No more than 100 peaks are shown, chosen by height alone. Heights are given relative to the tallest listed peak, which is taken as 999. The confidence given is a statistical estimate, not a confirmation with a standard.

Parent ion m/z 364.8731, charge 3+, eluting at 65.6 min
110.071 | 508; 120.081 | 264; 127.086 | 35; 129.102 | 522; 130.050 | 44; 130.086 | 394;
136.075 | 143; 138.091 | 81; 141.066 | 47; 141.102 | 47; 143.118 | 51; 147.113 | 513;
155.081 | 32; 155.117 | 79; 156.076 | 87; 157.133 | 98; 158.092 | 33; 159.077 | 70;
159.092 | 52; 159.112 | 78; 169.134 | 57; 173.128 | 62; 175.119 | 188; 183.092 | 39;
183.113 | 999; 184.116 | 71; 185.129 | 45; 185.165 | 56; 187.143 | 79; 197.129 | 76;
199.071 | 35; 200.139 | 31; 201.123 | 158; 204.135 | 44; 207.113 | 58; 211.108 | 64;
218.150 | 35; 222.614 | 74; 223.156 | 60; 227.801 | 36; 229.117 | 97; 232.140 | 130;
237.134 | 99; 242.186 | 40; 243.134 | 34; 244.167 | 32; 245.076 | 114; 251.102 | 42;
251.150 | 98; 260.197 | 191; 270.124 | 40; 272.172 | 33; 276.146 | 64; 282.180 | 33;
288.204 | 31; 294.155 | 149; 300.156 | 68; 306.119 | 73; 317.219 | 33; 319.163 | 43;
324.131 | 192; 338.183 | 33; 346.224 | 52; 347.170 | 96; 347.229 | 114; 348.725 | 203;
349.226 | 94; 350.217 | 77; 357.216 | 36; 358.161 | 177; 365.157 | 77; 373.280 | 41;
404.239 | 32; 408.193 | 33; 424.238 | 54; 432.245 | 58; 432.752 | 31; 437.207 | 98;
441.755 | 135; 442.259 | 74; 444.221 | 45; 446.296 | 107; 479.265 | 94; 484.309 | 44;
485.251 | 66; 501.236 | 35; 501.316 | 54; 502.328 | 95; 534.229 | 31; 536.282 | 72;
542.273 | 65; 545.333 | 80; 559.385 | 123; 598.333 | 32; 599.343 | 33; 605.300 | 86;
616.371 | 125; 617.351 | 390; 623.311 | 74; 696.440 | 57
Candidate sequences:
1) EVGE(-h2o)HLVSIK [low]
2) E(-h2o)VGEHLVSIK [very low]
Protein: Filamin-B (Flnb, Q80X90) | Location: 1970-1979 | Organism: Mus musculus
Assignments, taking the likeliest candidate: 110.071: immonium H, 129.102: y1-H2O, 130.086: y1-NH3, 147.113: y1, 201.123: a2, 211.108: b2-H2O, 229.117: b2, 242.186: y2-H2O, 260.197: y2, 306.119: internal-GE(-h2o)H, 347.229: y3, 348.725: y6^2+, 349.226: y6^2+ 13C, 350.217: internal-HLV, 404.239: y7^2+, 424.238: y8-NH3^2+, 432.752: y8^2+, 446.296: y4, 534.229: b5, 559.385: y5, 696.440: y6

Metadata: Taxonomy: Mus musculus. Digestion of the proteins employed trypsin. The spectra come from Orbitrap Exploris 480, and fragmentation was by HCD.